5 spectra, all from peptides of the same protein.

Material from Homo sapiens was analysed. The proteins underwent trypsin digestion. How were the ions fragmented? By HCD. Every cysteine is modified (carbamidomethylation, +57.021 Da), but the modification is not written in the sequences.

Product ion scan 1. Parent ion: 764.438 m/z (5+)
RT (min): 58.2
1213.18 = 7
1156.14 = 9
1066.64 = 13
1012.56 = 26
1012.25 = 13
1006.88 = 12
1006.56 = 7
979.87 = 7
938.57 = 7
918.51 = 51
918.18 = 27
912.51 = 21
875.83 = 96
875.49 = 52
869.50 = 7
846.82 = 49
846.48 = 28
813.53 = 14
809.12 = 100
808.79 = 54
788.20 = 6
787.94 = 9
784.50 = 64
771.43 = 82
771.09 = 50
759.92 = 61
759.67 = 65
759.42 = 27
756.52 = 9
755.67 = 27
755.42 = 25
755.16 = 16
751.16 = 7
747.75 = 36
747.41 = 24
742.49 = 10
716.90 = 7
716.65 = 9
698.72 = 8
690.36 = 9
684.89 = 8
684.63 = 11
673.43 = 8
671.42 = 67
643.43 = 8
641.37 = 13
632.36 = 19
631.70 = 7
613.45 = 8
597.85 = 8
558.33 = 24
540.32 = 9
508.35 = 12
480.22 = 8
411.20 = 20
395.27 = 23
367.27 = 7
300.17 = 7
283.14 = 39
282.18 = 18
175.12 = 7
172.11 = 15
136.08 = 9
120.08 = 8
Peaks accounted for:
* 175.12 = y1 +R
* 613.45 = y5
* 742.49 = y6 +E
* 813.53 = y7 +A
* 540.32 = y9^2+ +EH
* 631.70 = y16^3+
* 747.41 = y19^3+ +FAE
* 1156.14 = y20^2+ +A
* 771.09 = y20^3+
* 808.79 = y21^3+ +L
* 846.48 = y22^3+ +L
* 918.18 = y24^3+ +QS
* 979.87 = y26^3+ +GQ
* 282.18 = b3 +IPA
* 395.27 = b4 +L
* 508.35 = b5 +L
* 671.42 = b6 +Y
* 784.50 = b7 +L
* 938.57 = b9 +PG
* 1066.64 = b10 +Q
* 367.27 = a4
* 643.43 = a6
* 283.14 = int PGQ
* 411.20 = int PGQQ
* 558.33 = int PALLY
* 120.08 = imm. F
* 136.08 = imm. Y
* 747.75 = y19^3+ isotope
* 771.43 = y20^3+ isotope
* 809.12 = y21^3+ isotope
* 846.82 = y22^3+ isotope
* 918.51 = y24^3+ isotope
Peptide: IPALLYLPGQQSLLAFAEQRASKKDEHAELIVLR [98%]

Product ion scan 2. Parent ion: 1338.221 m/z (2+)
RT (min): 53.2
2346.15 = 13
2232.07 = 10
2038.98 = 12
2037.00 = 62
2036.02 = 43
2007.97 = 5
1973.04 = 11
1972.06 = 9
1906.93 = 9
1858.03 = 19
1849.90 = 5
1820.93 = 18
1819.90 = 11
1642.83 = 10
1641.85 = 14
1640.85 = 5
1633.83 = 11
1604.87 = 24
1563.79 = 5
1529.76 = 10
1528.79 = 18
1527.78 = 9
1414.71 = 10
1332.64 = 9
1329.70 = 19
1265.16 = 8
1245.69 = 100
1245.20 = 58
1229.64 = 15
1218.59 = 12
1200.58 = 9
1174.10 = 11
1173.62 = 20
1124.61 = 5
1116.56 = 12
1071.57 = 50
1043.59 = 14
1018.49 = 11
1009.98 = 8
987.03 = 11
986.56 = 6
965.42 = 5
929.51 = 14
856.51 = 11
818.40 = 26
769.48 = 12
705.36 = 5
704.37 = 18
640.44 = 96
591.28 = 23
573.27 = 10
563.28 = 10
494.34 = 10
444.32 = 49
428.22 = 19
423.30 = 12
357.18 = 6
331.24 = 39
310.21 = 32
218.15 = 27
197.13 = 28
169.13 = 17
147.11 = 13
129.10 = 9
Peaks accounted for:
* 147.11 = y1 +K
* 218.15 = y2 +A
* 331.24 = y3 +L
* 444.32 = y4 +L
* 640.44 = y6 +PV
* 769.48 = y7 +E
* 856.51 = y8 +S
* 1604.87 = y15
* 1858.03 = y17 +PR
* 929.51 = y17^2+
* 1972.06 = y18 +N
* 1124.61 = y20^2+ +YL
* 1245.20 = y23^2+ +LGA
* 357.18 = b4
* 428.22 = b5 +A
* 591.28 = b6 +Y
* 704.37 = b7 +L
* 818.40 = b8 +N
* 1071.57 = b10 +PR
* 1633.83 = b16
* 1819.90 = b17 +W
* 1906.93 = b18 +S
* 2036.02 = b19 +E
* 1018.49 = b19^2+
* 2232.07 = b21 +PV
* 1116.56 = b21^2+
* 1229.64 = b23^2+ +LL
* 1265.16 = b24^2+ +A
* 129.10 = y1-H2O
* 573.27 = b6-H2O
* 1009.98 = b19-NH3^2+
* 563.28 = a6
* 1329.70 = prec-NH3^2+
* 169.13 = int PV-CO
* 197.13 = int PV
* 310.21 = int PVL
* 423.30 = int PVLL
* 494.34 = int PVLLA
* 1245.69 = y23^2+ isotope
Peptide: ADLGAYLNPRPPAPEAWSEPVLLAK [99%]

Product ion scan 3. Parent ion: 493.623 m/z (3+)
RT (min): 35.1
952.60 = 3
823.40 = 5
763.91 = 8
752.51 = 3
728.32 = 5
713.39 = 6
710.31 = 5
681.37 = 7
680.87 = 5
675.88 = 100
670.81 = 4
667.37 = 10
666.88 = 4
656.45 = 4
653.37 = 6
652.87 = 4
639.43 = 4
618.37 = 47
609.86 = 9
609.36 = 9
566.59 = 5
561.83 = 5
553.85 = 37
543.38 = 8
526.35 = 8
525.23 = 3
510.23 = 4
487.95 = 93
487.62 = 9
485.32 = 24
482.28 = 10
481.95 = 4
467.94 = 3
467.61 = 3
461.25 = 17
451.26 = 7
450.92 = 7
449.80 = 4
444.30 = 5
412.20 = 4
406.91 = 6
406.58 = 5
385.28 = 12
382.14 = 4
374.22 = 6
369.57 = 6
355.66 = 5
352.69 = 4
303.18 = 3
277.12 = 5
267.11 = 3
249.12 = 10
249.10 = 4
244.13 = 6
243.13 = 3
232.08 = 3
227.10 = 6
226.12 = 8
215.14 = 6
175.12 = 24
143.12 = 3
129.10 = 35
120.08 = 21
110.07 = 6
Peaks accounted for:
* 175.12 = y1 +R
* 444.30 = y3 +LR
* 543.38 = y4 +V
* 656.45 = y5 +I
* 385.28 = y6^2+ +L
* 449.80 = y7^2+ +E
* 485.32 = y8^2+ +A
* 553.85 = y9^2+ +H
* 369.57 = y9^3+
* 618.37 = y10^2+ +E
* 675.88 = y11^2+ +D
* 450.92 = y11^3+
* 244.13 = b2 +KD
* 510.23 = b4 +EH
* 710.31 = b6 +AE
* 355.66 = b6^2+
* 823.40 = b7 +L
* 412.20 = b7^2+
* 652.87 = b11^2+
* 526.35 = y4-NH3
* 639.43 = y5-NH3
* 952.60 = y8-NH3
* 609.36 = y10-H2O^2+
* 666.88 = y11-H2O^2+
* 667.37 = y11-NH3^2+
* 226.12 = b2-H2O
* 227.10 = b2-NH3
* 487.62 = prec-H2O^3+
* 487.95 = prec-NH3^3+
* 215.14 = int EL-CO
* 243.13 = int EL
* 249.10 = int EH-H2O
* 267.11 = int EH
* 382.14 = int DEH
* 110.07 = imm. H
* 451.26 = y11^3+ isotope
* 609.86 = y10-H2O^2+ isotope
* 653.37 = b11^2+ isotope
Peptide: KDEHAELIVLRR [99%]

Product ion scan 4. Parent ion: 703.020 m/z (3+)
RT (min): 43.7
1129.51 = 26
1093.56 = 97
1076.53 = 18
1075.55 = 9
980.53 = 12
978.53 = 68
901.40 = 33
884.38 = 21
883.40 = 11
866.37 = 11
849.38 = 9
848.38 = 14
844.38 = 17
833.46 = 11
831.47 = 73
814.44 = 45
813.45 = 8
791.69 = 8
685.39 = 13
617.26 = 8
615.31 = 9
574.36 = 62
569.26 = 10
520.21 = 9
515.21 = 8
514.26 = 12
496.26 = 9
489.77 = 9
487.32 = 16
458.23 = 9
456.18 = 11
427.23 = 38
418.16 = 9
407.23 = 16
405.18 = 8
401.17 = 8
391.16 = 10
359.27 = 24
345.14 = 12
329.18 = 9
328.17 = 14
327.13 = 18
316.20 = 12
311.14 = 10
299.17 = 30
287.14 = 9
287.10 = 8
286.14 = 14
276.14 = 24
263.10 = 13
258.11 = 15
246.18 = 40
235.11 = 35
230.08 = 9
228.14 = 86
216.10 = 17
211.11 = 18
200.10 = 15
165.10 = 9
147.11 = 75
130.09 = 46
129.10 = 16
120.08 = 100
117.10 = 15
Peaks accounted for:
* 147.11 = y1 +K
* 246.18 = y2 +V
* 359.27 = y3 +L
* 487.32 = y4 +Q
* 574.36 = y5 +S
* 831.47 = y7 +QE
* 978.53 = y8 +F
* 489.77 = y8^2+
* 1093.56 = y9 +D
* 228.14 = b2 +VQ
* 299.17 = b3 +A
* 427.23 = b4 +Q
* 514.26 = b5 +S
* 615.31 = b6 +T
* 844.38 = b8 +ND
* 901.40 = b9 +G
* 1129.51 = b11 +LD
* 129.10 = y1-H2O
* 130.09 = y1-NH3
* 685.39 = y6-H2O
* 813.45 = y7-H2O
* 814.44 = y7-NH3
* 407.23 = y7-H2O^2+
* 1075.55 = y9-H2O
* 1076.53 = y9-NH3
* 211.11 = b2-NH3
* 496.26 = b5-H2O
* 883.40 = b9-H2O
* 884.38 = b9-NH3
* 200.10 = int QA
* 216.10 = int QS
* 230.08 = int ND
* 235.11 = int DF-CO
* 258.11 = int QE
* 263.10 = int DF
* 276.14 = int FQ
* 286.14 = int DGL
* 287.10 = int NDG
* 287.14 = int AQS
* 327.13 = int QES-H2O
* 328.17 = int QAQ
* 329.18 = int SQL
* 345.14 = int QES
* 391.16 = int DFQ
* 401.17 = int DGLD
* 405.18 = int FQE
* 418.16 = int STND
* 458.23 = int ESQL
* 520.21 = int DFQE
* 120.08 = imm. F
Peptide: VQAQSTNDGLDFQESQLVK [99%]

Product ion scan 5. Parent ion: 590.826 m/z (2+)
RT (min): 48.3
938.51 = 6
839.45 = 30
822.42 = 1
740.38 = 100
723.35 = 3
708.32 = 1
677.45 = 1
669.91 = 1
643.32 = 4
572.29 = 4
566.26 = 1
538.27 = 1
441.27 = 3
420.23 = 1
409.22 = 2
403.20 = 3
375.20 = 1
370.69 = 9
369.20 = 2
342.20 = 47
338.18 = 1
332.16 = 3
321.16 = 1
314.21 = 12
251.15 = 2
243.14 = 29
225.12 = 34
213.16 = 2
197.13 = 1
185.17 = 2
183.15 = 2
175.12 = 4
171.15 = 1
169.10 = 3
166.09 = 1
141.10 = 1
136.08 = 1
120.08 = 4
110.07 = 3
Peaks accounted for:
* 175.12 = y1 +R
* 338.18 = y2 +Y
* 409.22 = y3 +A
* 572.29 = y4 +Y
* 643.32 = y5 +A
* 740.38 = y6 +P
* 370.69 = y6^2+
* 839.45 = y7 +V
* 420.23 = y7^2+
* 938.51 = y8 +V
* 243.14 = b2 +(ac)-SL
* 342.20 = b3 +V
* 441.27 = b4 +V
* 321.16 = y2-NH3
* 723.35 = y6-NH3
* 822.42 = y7-NH3
* 225.12 = b2-H2O
* 314.21 = a3
* 141.10 = int PA-CO
* 169.10 = int PA
* 185.17 = int LV-CO
* 197.13 = int VP
* 213.16 = int LV
* 332.16 = int PAY
* 403.20 = int PAYA
* 566.26 = int PAYAY
* 136.08 = imm. Y
Peptide: (ac)-SLVVPAYAYR [99%]

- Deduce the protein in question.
  Sialidase-2 (NEU2, Q9Y3R4).

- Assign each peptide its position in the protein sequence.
  IPALLYLPGQQSLLAFAEQRASKKDEHAELIVLR (22-55), KDEHAELIVLRR (45-56), SLVVPAYAYR (173-182), VQAQSTNDGLDFQESQLVK (244-262), ADLGAYLNPRPPAPEAWSEPVLLAK (305-329).

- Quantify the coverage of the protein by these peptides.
  Coverage: 89 of 380 residues, 23%.